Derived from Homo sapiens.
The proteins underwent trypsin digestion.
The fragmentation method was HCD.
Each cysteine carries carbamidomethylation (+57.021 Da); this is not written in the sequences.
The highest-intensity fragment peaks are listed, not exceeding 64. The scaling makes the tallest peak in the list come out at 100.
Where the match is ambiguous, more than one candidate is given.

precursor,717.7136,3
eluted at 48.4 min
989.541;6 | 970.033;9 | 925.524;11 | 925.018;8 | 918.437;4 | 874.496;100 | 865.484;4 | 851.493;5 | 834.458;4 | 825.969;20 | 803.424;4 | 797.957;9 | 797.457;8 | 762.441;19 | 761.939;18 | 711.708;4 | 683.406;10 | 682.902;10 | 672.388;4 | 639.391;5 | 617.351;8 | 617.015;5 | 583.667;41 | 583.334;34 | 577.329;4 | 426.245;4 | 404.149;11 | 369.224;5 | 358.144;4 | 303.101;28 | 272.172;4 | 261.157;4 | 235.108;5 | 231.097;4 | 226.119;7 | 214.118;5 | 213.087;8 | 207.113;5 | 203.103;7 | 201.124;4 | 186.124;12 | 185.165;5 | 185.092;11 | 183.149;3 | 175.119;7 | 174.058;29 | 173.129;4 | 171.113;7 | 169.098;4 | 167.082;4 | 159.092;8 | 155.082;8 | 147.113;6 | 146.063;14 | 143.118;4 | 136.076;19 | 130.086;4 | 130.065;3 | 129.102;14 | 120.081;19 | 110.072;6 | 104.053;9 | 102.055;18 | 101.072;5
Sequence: (ac)-METPGASASSLLLPAASRPPR
How sure: 0.99
Modified residues: acetylation on the N-terminus
Formula: C92H155N27O30S
Share of listed intensity explained: 74%
Bond coverage: 12 of 20
Protein match: Splicing factor ESS-2 homolog (ESS2, Q96DF8)
Protein positions: 1-21
Taxon: Homo sapiens
Observed mass: 2150.119 Da
Order not shown by the fragments: S7-A8, S10-L13, P14-R18
Assignments:
| m/z | ion |
|---|---|
| 102.06 | immonium E |
| 104.05 | immonium M |
| 146.06 | a1 |
| 155.08 | internal PG |
| 169.10 | internal PA |
| 173.13 | internal SL-CO |
| 174.06 | b1 |
| 175.12 | y1 |
| 201.12 | internal SL |
| 203.10 | internal ET-CO |
| 213.09 | internal ET-H2O |
| 226.12 | internal PGA |
| 231.10 | internal ET |
| 272.17 | y2 |
| 303.10 | b2 |
| 369.22 | y3 |
| 404.15 | b3 |
| 426.25 | y8²⁺ |
| 583.33 | y18³⁺ |
| 583.67 | y18³⁺ isotope |
| 617.02 | y19³⁺ |
| 617.35 | y19³⁺ isotope |
| 639.39 | y12²⁺ |
| 682.90 | y13²⁺ |
| 683.41 | y13²⁺ isotope |
| 711.71 | p-H2O³⁺ |
| 761.94 | y15²⁺ |
| 762.44 | y15²⁺ isotope |
| 797.46 | y16²⁺ |
| 797.96 | y16²⁺ isotope |
| 825.97 | y17²⁺ |
| 834.46 | y8-NH3 |
| 851.49 | y8 |
| 865.48 | y18-H2O²⁺ |
| 874.50 | y18²⁺ |
| 925.02 | y19²⁺ |
| 925.52 | y19²⁺ isotope |
| 989.54 | y20²⁺ |